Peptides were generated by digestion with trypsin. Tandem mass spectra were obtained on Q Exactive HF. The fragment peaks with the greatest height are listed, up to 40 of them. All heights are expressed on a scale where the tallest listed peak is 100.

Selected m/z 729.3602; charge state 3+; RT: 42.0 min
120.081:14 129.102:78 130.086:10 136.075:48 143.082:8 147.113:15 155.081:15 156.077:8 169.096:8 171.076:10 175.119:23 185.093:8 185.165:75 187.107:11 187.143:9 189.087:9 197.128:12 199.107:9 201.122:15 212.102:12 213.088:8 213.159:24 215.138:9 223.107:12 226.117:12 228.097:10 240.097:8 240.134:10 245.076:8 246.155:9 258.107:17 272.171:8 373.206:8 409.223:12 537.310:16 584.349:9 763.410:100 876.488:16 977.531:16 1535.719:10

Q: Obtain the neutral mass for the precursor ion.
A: Computed: 2185.059 Da. Method: (m/z − 1.00728) × 3.

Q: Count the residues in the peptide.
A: It has 19 residues.

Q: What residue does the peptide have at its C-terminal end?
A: R = arginine.

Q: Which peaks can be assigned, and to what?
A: 175.119 -> y1 +R; 246.155 -> y2 +A; 409.223 -> y3 +Y; 537.310 -> y4 +K; 763.410 -> y6 +PE; 876.488 -> y7 +I; 977.531 -> y8 +T; 1535.719 -> y13; 213.159 -> b2 +VI; 373.206 -> y6-H2O++; 185.165 -> a2; 171.076 -> int. ST-H2O; 187.143 -> int. TI-CO; 189.087 -> int. ST; 197.128 -> int. TI-H2O; 201.122 -> int. IS; 215.138 -> int. TI; 240.097 -> int. EQ-H2O; 245.076 -> int. ED; 258.107 -> int. EQ; 136.075 -> Imm-Y

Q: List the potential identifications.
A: VISTSYGEDEQTIPEKYAR, probability 99%

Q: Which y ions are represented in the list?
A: y1, y2, y3, y4, y6, y7, y8 and y13.

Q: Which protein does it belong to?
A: Tripeptidyl-peptidase sed2 (sed2, Q70J59, Aspergillus fumigatus), residues 351 to 369 (other genes whose proteins hold it: 5).

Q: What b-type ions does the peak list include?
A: b2.